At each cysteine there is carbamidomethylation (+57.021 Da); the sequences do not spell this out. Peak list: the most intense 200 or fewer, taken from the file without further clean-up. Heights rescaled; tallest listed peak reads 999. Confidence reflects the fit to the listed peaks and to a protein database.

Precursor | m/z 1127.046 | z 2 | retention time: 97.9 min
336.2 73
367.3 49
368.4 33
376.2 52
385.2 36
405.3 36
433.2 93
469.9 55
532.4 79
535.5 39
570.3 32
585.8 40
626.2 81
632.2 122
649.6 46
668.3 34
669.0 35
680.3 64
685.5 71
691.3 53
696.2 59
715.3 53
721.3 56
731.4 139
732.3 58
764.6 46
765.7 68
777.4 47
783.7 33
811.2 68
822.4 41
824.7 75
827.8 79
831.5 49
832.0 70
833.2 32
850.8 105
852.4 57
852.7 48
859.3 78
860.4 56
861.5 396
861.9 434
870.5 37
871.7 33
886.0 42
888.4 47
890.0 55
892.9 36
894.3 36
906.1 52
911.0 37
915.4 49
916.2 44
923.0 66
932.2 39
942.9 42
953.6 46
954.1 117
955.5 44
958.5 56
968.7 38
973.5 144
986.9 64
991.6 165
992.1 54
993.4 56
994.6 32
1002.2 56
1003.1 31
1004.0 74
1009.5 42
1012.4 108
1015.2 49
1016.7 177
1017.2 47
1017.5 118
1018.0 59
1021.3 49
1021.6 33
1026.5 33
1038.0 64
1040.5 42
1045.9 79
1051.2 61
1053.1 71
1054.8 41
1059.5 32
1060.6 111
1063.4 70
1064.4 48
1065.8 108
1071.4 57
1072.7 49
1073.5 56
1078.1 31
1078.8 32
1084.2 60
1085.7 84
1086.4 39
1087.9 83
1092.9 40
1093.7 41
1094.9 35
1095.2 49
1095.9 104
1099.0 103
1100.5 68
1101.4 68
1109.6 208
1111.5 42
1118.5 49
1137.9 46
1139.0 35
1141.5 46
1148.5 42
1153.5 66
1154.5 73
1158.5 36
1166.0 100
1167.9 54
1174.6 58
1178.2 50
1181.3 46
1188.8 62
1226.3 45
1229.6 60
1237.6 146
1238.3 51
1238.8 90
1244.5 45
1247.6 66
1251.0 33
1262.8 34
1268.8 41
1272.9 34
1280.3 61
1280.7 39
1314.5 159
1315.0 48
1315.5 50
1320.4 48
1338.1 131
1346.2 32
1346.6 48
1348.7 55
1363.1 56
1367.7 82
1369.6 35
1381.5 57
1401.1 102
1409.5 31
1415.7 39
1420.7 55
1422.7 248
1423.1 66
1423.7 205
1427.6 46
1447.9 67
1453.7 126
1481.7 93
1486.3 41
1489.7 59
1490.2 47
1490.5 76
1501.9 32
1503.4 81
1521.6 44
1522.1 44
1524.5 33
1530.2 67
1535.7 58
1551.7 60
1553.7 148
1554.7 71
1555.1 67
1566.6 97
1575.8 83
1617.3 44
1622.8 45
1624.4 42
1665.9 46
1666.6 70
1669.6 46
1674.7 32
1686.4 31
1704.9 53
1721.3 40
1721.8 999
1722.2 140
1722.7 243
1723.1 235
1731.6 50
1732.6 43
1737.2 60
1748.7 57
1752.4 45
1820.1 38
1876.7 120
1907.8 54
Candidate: VFEGVPAMGQTYNQVQSEIR [99%]
Mods: none
Chemical formula: C98H153N27O32S
Theoretical neutral mass: 2252.0896 Da
Cleavages seen: 10 of 19
Taxon: Prymnesium parvum
Measured neutral mass: 2252.077 Da
Peaks accounted for: 376.2 b3, 405.3 a4, 433.2 b4, 632.2 y5, 731.4 y6, 732.3 y6 isotope, 831.5 b8, 861.5 y15++, 870.5 b9-H2O, 888.4 b9, 955.5 y8-H2O, 973.5 y8, 1100.5 b11-NH3, 1237.6 y10, 1348.7 y11-NH3, 1422.7 y12, 1553.7 y13, 1554.7 y13 isotope, 1721.8 y15

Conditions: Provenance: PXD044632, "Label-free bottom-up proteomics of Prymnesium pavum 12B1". Sample from Prymnesium parvum. The digestion used trypsin. MS2 spectra: CID, acquired on Orbitrap Fusion. Low-resolution MS/MS; allow 0.5 m/z on fragment masses.